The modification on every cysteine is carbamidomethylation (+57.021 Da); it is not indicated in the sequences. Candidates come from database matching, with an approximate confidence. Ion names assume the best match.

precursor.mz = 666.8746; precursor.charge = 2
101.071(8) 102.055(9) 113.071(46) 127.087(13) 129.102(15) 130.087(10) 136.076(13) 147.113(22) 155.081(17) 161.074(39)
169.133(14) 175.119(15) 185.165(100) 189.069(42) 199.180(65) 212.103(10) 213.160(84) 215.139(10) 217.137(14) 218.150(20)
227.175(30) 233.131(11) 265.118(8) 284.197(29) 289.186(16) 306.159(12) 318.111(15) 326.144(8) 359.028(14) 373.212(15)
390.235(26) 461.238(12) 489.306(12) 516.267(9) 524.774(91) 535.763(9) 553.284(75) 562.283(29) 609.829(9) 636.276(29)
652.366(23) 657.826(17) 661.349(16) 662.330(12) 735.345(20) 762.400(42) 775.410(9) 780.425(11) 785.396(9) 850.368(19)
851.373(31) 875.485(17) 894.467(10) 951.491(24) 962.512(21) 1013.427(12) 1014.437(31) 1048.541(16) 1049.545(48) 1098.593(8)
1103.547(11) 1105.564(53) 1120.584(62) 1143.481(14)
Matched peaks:
ion	m/z
E immonium	102.055
y1-H2O	129.102
y1-NH3	130.087
y1	147.113
a2	185.165
b2	213.160
b3	284.197
y4	461.238
y10-H2O^2+	516.267
y5	562.283
y6	661.349
y7	762.400
y8	875.485
y9	962.512
y10	1049.545
y11-NH3	1103.547
y11	1120.584
Ranked matches:
#1 VLASSLTVTANEK (prob. 0.99)
Modifications: none
Chemical formula: C57H101N15O21
Theoretical neutral mass: 1331.7296 Da
Error: +3.8 ppm
Matched intensity: 34%
Backbone bonds with an ion: 9 of 12
Observed mass: 1331.735 Da
Order taken from the database: V1-L2, A10-E12
Further peaks fit a co-eluting peptide: ILGPGNQYVTAAK, 2+, precursor 666.37. Ions: y2 218.150, b2 227.175, y3 289.186, y4 390.235, y5 489.306, y6 652.366, y7 780.425, y8 894.467, y9 951.491, y10 1048.541, y11 1105.564

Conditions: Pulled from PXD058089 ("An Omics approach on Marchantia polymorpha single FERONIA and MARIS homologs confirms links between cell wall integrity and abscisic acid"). The biological source of the sample is Marchantia polymorpha. Conditions of this sample: run type: fraction series; material: thallus with rhizoids; pooled conditions: Tak-1, Tak-2, Mpfer-1, Mpmri-1; extract: strong cation exchange fractionation; fraction: SCX fraction 5. Cleavage enzyme: trypsin. Spectra from Q Exactive Plus, fragmentation method HCD.